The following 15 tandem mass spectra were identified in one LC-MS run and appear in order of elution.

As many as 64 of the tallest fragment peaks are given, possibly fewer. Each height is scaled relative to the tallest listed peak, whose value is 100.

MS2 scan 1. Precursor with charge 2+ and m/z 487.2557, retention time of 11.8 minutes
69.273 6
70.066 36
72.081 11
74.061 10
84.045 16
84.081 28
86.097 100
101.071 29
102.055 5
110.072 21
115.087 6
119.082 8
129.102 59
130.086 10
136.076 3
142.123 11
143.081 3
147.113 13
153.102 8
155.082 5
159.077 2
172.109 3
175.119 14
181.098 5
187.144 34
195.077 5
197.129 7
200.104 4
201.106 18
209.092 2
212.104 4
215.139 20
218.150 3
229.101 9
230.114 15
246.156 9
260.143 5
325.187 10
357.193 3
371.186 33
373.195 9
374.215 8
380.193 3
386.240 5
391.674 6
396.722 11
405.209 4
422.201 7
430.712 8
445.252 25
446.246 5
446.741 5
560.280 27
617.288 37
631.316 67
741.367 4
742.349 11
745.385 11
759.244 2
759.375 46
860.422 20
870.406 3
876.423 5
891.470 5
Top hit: ITQADAQAR, probability 99%
Formula: C39H68N14O15
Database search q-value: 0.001
What each peak is: y1 at 175.119, y2 at 246.156, y3 at 374.215, y4 at 445.252, y5 at 560.280, y6 at 631.316, y7 at 759.375, y7²⁺ at 380.193, y8 at 860.422, y8²⁺ at 430.712, b2 at 215.139, y7-H2O at 741.367, y7-NH3 at 742.349, y7-H2O²⁺ at 371.186, y8-NH3²⁺ at 422.201, b2-H2O at 197.129, b3-H2O at 325.187, a2 at 187.144, QA-CO internal at 172.109, QA internal at 200.104, TQ-H2O internal at 212.104, TQ internal at 230.114, immonium T at 74.061, immonium Q-NH3 at 84.045, immonium L/I at 86.097, immonium Q at 101.071

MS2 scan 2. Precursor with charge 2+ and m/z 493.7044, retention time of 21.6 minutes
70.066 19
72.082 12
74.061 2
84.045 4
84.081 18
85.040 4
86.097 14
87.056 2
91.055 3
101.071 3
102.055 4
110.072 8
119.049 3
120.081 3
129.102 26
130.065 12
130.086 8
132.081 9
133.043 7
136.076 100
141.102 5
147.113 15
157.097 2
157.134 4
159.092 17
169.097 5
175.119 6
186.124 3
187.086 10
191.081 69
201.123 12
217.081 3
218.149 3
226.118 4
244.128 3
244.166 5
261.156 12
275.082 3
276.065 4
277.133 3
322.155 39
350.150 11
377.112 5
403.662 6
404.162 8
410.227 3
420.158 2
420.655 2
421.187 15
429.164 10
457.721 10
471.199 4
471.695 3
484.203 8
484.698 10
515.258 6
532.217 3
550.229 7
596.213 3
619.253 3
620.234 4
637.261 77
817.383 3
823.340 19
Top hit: YWSEC(cam)NK, probability 99%
Formula: C43H59N11O14S
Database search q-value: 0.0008
What each peak is: y1 at 147.113, y2 at 261.156, y3 at 421.187, y4 at 550.229, y5 at 637.261, y6 at 823.340, b2 at 350.150, y1-H2O at 129.102, y1-NH3 at 130.086, y2-NH3 at 244.128, y3-NH3 at 404.162, y4-H2O at 532.217, y5-H2O at 619.253, y5-NH3 at 620.234, y6-NH3²⁺ at 403.662, a2 at 322.155, precursor-H2O²⁺ at 484.698, SE internal at 217.081, C(cam)N internal at 275.082, SEC(cam) internal at 377.112, immonium E-H2O at 84.045, immonium K-NH3 at 84.081, immonium N at 87.056, immonium E at 102.055, immonium C(cam) at 133.043, immonium Y at 136.076, immonium W at 159.092

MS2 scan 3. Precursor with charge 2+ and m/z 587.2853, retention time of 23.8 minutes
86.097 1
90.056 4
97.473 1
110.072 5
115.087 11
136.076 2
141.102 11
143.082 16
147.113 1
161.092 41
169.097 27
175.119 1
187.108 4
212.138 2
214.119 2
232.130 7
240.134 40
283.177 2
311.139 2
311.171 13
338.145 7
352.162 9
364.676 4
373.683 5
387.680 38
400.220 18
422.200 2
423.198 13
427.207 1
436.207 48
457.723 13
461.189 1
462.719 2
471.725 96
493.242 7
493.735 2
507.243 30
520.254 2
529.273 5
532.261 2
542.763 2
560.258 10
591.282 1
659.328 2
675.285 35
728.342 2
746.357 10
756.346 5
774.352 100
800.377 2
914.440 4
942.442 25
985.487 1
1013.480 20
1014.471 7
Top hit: DVHAHDVPAAAA, probability 99%
Formula: C50H76N16O17
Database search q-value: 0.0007
What each peak is: y1 at 90.056, y2 at 161.092, y3 at 232.130, y5 at 400.220, b3 at 352.162, b4 at 423.198, b5 at 560.258, b6 at 675.285, b6²⁺ at 338.145, b7 at 774.352, b7²⁺ at 387.680, b8²⁺ at 436.207, b9 at 942.442, b9²⁺ at 471.725, b10 at 1013.480, b10²⁺ at 507.243, b11²⁺ at 542.763, y2-H2O at 143.082, y3-H2O at 214.119, b7-H2O at 756.346, b9-H2O²⁺ at 462.719, a2 at 187.108, a5 at 532.261, a7 at 746.357, a10 at 985.487, PA-CO internal at 141.102, PA internal at 169.097, PAA internal at 240.134, PAAA internal at 311.171, HAHD internal at 461.189, immonium H at 110.072

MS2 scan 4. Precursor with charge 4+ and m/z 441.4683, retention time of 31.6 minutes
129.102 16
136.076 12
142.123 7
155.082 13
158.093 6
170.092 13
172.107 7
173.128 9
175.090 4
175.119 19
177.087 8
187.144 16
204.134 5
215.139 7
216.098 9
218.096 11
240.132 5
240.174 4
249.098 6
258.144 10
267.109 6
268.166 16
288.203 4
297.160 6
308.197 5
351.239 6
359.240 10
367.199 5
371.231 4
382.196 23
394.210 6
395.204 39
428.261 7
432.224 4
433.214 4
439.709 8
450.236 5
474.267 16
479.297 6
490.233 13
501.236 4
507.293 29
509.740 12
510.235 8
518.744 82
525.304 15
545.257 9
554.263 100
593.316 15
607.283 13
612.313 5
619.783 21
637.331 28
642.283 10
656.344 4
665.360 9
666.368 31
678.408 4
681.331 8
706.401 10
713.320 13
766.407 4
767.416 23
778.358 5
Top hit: EKPGIMAGTDRPDYGR, probability 99%
Formula: C74H119N23O25S
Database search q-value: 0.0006
What each peak is: y1 at 175.119, y3 at 395.204, y4 at 510.235, y5 at 607.283, y6²⁺ at 382.196, y7²⁺ at 439.709, y8²⁺ at 490.233, y9²⁺ at 518.744, y10²⁺ at 554.263, y11²⁺ at 619.783, b2 at 258.144, b5 at 525.304, b6 at 656.344, y1-NH3 at 158.093, y9-H2O²⁺ at 509.740, y10-H2O²⁺ at 545.257, b2-H2O at 240.132, b4-H2O at 394.210, b5-H2O at 507.293, PG internal at 155.082, PGI internal at 268.166, immonium Y at 136.076

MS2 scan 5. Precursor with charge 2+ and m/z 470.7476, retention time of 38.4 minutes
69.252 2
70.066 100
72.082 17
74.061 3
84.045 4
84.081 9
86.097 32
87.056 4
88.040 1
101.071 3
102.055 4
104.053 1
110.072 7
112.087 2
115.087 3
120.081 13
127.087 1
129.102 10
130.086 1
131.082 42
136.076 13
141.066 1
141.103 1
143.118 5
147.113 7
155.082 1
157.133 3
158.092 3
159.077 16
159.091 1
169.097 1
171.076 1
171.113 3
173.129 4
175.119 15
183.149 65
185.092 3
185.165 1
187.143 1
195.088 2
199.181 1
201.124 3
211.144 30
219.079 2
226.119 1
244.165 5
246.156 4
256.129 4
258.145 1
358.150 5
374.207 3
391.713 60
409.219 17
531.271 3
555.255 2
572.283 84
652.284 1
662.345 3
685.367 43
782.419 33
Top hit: SAPLYYAR, probability 99%
Formula: C44H65N11O12
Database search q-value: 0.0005
What each peak is: y1 at 175.119, y2 at 246.156, y3 at 409.219, y4 at 572.283, y5 at 685.367, y6 at 782.419, y6²⁺ at 391.713, b2 at 159.077, b3 at 256.129, y1-NH3 at 158.092, y4-NH3 at 555.255, b2-H2O at 141.066, a2 at 131.082, AP-CO internal at 141.103, AP internal at 169.097, PL-CO internal at 183.149, PL internal at 211.144, PLY internal at 374.207, immonium P at 70.066, immonium L/I at 86.097, immonium R-NH3 at 112.087, immonium Y at 136.076

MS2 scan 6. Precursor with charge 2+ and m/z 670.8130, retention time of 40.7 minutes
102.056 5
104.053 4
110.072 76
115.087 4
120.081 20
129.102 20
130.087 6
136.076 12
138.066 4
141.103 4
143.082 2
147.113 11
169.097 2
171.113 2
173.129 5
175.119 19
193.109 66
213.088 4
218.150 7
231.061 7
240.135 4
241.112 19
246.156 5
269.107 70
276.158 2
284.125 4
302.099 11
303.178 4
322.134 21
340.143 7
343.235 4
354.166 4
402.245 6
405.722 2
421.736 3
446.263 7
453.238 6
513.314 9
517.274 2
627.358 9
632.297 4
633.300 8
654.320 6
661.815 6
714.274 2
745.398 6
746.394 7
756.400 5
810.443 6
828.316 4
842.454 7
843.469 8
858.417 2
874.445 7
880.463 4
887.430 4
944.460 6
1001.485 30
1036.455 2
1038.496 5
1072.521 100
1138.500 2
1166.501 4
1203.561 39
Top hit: HMAGGMENPLGAR, probability 99%
Formula: C54H89N19O17S2
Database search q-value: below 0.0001
What each peak is: y1 at 175.119, y2 at 246.156, y3 at 303.178, y5 at 513.314, y6 at 627.358, y7 at 756.400, y9 at 944.460, y10 at 1001.485, y11 at 1072.521, y12 at 1203.561, b2 at 269.107, b3 at 340.143, b7 at 714.274, b8 at 828.316, b12 at 1166.501, b3-H2O at 322.134, a2 at 241.112, precursor-H2O²⁺ at 661.815, LG internal at 171.113, immonium E at 102.056, immonium M at 104.053, immonium H at 110.072

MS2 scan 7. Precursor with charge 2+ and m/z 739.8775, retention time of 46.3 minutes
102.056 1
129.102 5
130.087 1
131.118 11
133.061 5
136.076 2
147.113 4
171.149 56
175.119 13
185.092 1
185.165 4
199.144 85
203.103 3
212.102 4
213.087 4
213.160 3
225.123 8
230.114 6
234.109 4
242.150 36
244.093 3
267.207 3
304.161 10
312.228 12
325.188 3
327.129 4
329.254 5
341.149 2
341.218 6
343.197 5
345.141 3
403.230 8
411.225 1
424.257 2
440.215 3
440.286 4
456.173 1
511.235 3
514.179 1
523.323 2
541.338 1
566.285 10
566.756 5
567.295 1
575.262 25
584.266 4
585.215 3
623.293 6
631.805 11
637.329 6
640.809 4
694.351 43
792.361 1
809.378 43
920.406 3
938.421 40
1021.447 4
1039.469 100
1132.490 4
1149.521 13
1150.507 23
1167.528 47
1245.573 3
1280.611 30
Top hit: VVIQTEDGAYVER, probability 99%
Formula: C64H103N17O23
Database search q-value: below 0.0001
What each peak is: y1 at 175.119, y2 at 304.161, y3 at 403.230, y5 at 637.329, y6 at 694.351, y7 at 809.378, y8 at 938.421, y9 at 1039.469, y10 at 1167.528, y10²⁺ at 584.266, y11 at 1280.611, y11²⁺ at 640.809, b2 at 199.144, b3 at 312.228, b4 at 440.286, b5 at 541.338, y8-H2O at 920.406, y9-H2O²⁺ at 511.235, y10-H2O at 1149.521, y10-NH3 at 1150.507, y10-H2O²⁺ at 575.262, y11-H2O²⁺ at 631.805, b5-H2O at 523.323, a2 at 171.149, VI-CO internal at 185.165, QT-H2O internal at 212.102, VI internal at 213.160, QT internal at 230.114, IQ internal at 242.150, DGA internal at 244.093, IQT-H2O internal at 325.188, VIQ internal at 341.218, IQT internal at 343.197, immonium E at 102.056, immonium Y at 136.076

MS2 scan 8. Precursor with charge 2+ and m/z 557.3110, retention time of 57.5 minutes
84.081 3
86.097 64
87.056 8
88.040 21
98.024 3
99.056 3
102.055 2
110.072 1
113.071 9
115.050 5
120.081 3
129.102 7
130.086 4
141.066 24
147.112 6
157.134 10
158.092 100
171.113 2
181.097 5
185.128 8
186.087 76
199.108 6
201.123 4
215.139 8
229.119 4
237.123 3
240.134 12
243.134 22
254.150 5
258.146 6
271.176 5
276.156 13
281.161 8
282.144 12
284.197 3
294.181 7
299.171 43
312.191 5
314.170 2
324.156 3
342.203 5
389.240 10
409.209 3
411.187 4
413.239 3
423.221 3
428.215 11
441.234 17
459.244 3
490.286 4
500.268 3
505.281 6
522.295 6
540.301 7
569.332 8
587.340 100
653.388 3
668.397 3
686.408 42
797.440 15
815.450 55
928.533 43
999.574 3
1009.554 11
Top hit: NALEVPTIEK, probability 99%
Formula: C49H84N12O17
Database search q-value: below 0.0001
What each peak is: y1 at 147.112, y2 at 276.156, y3 at 389.240, y4 at 490.286, y5 at 587.340, y6 at 686.408, y7 at 815.450, y8 at 928.533, y9 at 999.574, b2 at 186.087, b3 at 299.171, b4 at 428.215, y1-H2O at 129.102, y1-NH3 at 130.086, y2-H2O at 258.146, y5-H2O at 569.332, y6-H2O at 668.397, y7-H2O at 797.440, b3-H2O at 281.161, b3-NH3 at 282.144, b4-NH3 at 411.187, a1 at 87.056, a2 at 158.092, a3 at 271.176, AL-CO internal at 157.134, PT-CO internal at 171.113, PT-H2O internal at 181.097, AL internal at 185.128, PT internal at 199.108, EV-CO internal at 201.123, TI internal at 215.139, EV internal at 229.119, LE internal at 243.134, PTI-H2O internal at 294.181, PTI internal at 312.191, ALE internal at 314.170, LEV internal at 342.203, ALEV internal at 413.239, PTIE internal at 441.234, immonium K-NH3 at 84.081, immonium L/I at 86.097, immonium E at 102.055

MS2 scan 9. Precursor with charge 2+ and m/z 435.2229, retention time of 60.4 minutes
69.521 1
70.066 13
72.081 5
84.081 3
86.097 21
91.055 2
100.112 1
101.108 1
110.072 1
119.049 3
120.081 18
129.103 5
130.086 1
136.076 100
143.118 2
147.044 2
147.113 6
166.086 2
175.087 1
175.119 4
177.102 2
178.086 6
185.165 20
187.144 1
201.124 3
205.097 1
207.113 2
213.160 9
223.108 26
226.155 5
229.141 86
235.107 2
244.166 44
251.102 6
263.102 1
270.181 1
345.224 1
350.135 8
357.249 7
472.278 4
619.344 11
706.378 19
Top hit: YSFDLPK, probability 99%
Formula: C42H60N8O12
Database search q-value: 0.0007
What each peak is: y1 at 147.113, y2 at 244.166, y3 at 357.249, y4 at 472.278, y5 at 619.344, y6 at 706.378, b2 at 251.102, y1-H2O at 129.103, y1-NH3 at 130.086, y2-H2O at 226.155, a2 at 223.108, SF-CO internal at 207.113, SF internal at 235.107, FD internal at 263.102, SFD internal at 350.135, immonium P at 70.066, immonium K-NH3 at 84.081, immonium L/I at 86.097, immonium K at 101.108, immonium F at 120.081, immonium Y at 136.076

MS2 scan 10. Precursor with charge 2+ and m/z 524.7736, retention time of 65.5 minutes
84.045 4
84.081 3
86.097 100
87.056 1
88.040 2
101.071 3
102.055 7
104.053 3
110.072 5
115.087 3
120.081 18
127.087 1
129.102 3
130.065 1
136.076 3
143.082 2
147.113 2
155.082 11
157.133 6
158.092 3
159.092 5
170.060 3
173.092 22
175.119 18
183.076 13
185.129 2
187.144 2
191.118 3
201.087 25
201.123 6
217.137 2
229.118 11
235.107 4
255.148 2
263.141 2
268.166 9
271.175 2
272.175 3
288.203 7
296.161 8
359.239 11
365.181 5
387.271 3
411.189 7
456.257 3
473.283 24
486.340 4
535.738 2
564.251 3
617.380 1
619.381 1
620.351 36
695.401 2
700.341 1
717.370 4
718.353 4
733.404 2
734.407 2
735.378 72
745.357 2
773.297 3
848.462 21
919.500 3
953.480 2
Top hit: EAIDFNALR, probability 99%
Formula: C46H73N13O15
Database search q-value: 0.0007
What each peak is: y1 at 175.119, y2 at 288.203, y3 at 359.239, y4 at 473.283, y5 at 620.351, y6 at 735.378, y7 at 848.462, y8 at 919.500, b2 at 201.087, y1-NH3 at 158.092, y2-NH3 at 271.175, y4-NH3 at 456.257, y6-H2O at 717.370, y6-NH3 at 718.353, b2-H2O at 183.076, b3-H2O at 296.161, b4-H2O at 411.189, a1 at 102.055, a2 at 173.092, AI-CO internal at 157.133, AI internal at 185.129, ID-CO internal at 201.123, ID internal at 229.118, immonium E-H2O at 84.045, immonium L/I at 86.097, immonium N at 87.056, immonium D at 88.040, immonium F at 120.081

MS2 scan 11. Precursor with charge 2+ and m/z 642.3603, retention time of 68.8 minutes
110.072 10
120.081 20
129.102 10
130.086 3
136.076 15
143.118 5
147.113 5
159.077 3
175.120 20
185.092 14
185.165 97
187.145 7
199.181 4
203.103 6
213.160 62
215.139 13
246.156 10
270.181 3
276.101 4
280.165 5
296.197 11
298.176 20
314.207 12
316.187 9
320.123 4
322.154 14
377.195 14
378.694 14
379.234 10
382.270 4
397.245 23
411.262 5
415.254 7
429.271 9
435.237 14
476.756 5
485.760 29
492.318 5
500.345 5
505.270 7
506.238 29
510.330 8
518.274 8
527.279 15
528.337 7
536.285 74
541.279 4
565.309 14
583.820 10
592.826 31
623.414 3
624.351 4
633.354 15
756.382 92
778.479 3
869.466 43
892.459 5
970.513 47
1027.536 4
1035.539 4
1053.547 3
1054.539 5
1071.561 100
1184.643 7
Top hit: VLTTLLHEMAR, probability 99%
Formula: C56H98N16O16S
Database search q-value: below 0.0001
What each peak is: y1 at 175.120, y2 at 246.156, y3 at 377.195, y4 at 506.238, y5²⁺ at 322.154, y6 at 756.382, y6²⁺ at 378.694, y7 at 869.466, y7²⁺ at 435.237, y8 at 970.513, y8²⁺ at 485.760, y9 at 1071.561, y9²⁺ at 536.285, y10 at 1184.643, y10²⁺ at 592.826, b2 at 213.160, b3 at 314.207, b4 at 415.254, b5 at 528.337, b7 at 778.479, y8-H2O²⁺ at 476.756, y9-H2O at 1053.547, y9-NH3 at 1054.539, y9-H2O²⁺ at 527.279, y10-H2O²⁺ at 583.820, b3-H2O at 296.197, b4-H2O at 397.245, b5-H2O at 510.330, b6-H2O at 623.414, a2 at 185.165, a5 at 500.345, precursor-H2O²⁺ at 633.354, TT-H2O internal at 185.092, LT-CO internal at 187.145, TT internal at 203.103, LT internal at 215.139, LTT-H2O internal at 298.176, LTT internal at 316.187, LTTL internal at 429.271, immonium H at 110.072

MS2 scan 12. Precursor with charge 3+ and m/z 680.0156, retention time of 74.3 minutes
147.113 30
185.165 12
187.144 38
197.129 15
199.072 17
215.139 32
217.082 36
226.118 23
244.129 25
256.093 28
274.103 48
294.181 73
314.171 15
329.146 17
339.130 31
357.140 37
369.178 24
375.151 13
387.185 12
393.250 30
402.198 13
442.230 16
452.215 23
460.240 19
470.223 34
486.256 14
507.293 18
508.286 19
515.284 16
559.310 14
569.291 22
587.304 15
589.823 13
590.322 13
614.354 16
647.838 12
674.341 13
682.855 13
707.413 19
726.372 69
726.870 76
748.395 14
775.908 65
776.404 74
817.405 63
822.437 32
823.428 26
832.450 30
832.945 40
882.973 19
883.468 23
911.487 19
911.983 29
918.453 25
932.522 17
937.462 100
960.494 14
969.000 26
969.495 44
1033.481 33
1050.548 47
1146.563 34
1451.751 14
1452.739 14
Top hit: TDGTLVSADKIDDTVNVFK, probability 99%
Formula: C88H144N22O33
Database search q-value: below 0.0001
What each peak is: y1 at 147.113, y2 at 294.181, y3 at 393.250, y3²⁺ at 197.129, y4 at 507.293, y6 at 707.413, y7 at 822.437, y8 at 937.462, y9 at 1050.548, y10²⁺ at 589.823, y12²⁺ at 682.855, y13 at 1451.751, y13²⁺ at 726.372, y14²⁺ at 775.908, y15²⁺ at 832.450, y16²⁺ at 882.973, y17²⁺ at 911.487, y18²⁺ at 969.000, b2 at 217.082, b3 at 274.103, b4 at 375.151, b6 at 587.304, b7 at 674.341, b2-H2O at 199.072, b3-H2O at 256.093, b4-H2O at 357.140, b5-H2O at 470.223, b6-H2O at 569.291, a6 at 559.310, TL-CO internal at 187.144, TL internal at 215.139, DK internal at 244.129, DGTL internal at 387.185, SADK internal at 402.198, y10²⁺+i at 590.322, y13²⁺+i at 726.870, y14²⁺+i at 776.404, y15²⁺+i at 832.945, y16²⁺+i at 883.468, y17²⁺+i at 911.983, y18²⁺+i at 969.495

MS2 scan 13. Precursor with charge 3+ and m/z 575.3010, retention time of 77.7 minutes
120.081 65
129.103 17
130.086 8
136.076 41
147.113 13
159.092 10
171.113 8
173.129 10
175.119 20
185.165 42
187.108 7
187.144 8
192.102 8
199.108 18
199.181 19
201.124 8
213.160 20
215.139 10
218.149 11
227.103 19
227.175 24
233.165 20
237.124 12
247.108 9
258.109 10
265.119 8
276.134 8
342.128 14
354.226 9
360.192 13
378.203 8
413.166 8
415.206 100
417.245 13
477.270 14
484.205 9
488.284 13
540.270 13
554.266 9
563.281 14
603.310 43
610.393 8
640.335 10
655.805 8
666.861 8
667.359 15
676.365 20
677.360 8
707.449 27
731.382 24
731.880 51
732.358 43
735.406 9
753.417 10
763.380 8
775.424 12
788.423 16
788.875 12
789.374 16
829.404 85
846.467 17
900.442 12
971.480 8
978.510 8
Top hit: YTLVYLAAPEDAAQAK, probability 99%
Formula: C79H122N18O25
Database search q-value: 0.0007
What each peak is: y1 at 147.113, y2 at 218.149, y4 at 417.245, y5 at 488.284, y6 at 603.310, y7 at 732.358, y8 at 829.404, y8²⁺ at 415.206, y9 at 900.442, y10 at 971.480, b2 at 265.119, b3 at 378.203, b4 at 477.270, b5 at 640.335, b6 at 753.417, y1-H2O at 129.103, y1-NH3 at 130.086, y2-NH3 at 201.124, b2-H2O at 247.108, b3-H2O at 360.192, b6-H2O at 735.406, a2 at 237.124, LV-CO internal at 185.165, TL-CO internal at 187.144, PE-CO internal at 199.108, LV internal at 213.160, TL internal at 215.139, PE internal at 227.103, DAA internal at 258.109, PED internal at 342.128, APED internal at 413.166, PEDAA internal at 484.205, immonium Y at 136.076

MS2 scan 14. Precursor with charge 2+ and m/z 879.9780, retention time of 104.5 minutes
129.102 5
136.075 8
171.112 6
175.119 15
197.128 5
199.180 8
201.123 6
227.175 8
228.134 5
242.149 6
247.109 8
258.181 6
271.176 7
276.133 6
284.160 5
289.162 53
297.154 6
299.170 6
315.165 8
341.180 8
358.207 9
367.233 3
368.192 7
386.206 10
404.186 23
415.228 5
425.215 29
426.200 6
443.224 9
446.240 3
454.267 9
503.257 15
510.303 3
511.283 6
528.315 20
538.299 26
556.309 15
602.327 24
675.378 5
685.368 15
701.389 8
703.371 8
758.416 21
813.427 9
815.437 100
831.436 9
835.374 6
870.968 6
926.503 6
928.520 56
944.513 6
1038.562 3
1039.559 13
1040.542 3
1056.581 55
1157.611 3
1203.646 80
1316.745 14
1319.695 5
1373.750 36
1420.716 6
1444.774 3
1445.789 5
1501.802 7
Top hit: SGLGAGLFQLGGVVVDGGR, probability 99%
Formula: C77H127N23O24
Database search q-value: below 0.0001
What each peak is: y1 at 175.119, y3 at 289.162, y4 at 404.186, y5 at 503.257, y6 at 602.327, y7 at 701.389, y8 at 758.416, y9 at 815.437, y10 at 928.520, y11 at 1056.581, y12 at 1203.646, y13 at 1316.745, y14 at 1373.750, y15 at 1444.774, y16 at 1501.802, b4 at 315.165, b5 at 386.206, b6 at 443.224, b7 at 556.309, b8 at 703.371, b9 at 831.436, b10 at 944.513, y11-H2O at 1038.562, y11-NH3 at 1039.559, b4-H2O at 297.154, b5-H2O at 368.192, b6-H2O at 425.215, b7-H2O at 538.299, b8-H2O at 685.368, b9-H2O at 813.427, b10-H2O at 926.503, b12-H2O at 1040.542, a5 at 358.207, a6 at 415.228, a7 at 528.315, a8 at 675.378, precursor-H2O²⁺ at 870.968, GL internal at 171.112, GLG internal at 228.134, QL internal at 242.149, FQ internal at 276.133, QLG internal at 299.170, GLFQ internal at 446.240, y15+i at 1445.789

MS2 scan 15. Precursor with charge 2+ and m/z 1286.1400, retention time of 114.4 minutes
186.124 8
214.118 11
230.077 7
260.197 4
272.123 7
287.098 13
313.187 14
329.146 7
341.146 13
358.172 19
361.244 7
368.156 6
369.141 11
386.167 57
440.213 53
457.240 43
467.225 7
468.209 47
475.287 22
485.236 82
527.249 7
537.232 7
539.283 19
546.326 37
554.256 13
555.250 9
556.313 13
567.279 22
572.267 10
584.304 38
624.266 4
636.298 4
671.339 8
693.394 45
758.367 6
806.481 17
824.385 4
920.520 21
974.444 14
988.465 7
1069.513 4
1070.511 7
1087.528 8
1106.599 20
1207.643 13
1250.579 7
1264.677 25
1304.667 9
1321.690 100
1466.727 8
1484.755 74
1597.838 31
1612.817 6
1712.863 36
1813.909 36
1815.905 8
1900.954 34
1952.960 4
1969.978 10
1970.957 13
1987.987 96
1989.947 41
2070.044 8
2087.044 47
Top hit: VGDNVVSSTDLYGGTWNLFANTLK, probability 99%
Formula: C115H175N29O38
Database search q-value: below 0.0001
What each peak is: y2 at 260.197, y3 at 361.244, y4 at 475.287, y5 at 546.326, y6 at 693.394, y7 at 806.481, y8 at 920.520, y9 at 1106.599, y10 at 1207.643, y11 at 1264.677, y12 at 1321.690, y13 at 1484.755, y14 at 1597.838, y15 at 1712.863, y16 at 1813.909, y17 at 1900.954, y18 at 1987.987, y19 at 2087.044, b3 at 272.123, b4 at 386.167, b5 at 485.236, b6 at 584.304, b7 at 671.339, b8 at 758.367, b10 at 974.444, b11 at 1087.528, b12 at 1250.579, y12-NH3 at 1304.667, y18-H2O at 1969.978, y18-NH3 at 1970.957, b4-H2O at 368.156, b4-NH3 at 369.141, b5-H2O at 467.225, b5-NH3 at 468.209, b6-NH3 at 567.279, b11-H2O at 1069.513, a4 at 358.172, a5 at 457.240, a6 at 556.313, NV-CO internal at 186.124, NV internal at 214.118, DN internal at 230.077, GDN internal at 287.098, NVV internal at 313.187, DNV internal at 329.146

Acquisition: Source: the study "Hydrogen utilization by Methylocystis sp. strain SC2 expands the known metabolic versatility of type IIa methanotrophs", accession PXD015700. Origin (species): Methylocystis hydrogenophila. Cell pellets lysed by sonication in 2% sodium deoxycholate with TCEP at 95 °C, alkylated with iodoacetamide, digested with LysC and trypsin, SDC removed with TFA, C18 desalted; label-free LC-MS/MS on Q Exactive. Experimental condition: strain: SC2; material: cells. The protease here was trypsin. MS/MS acquired on Q Exactive.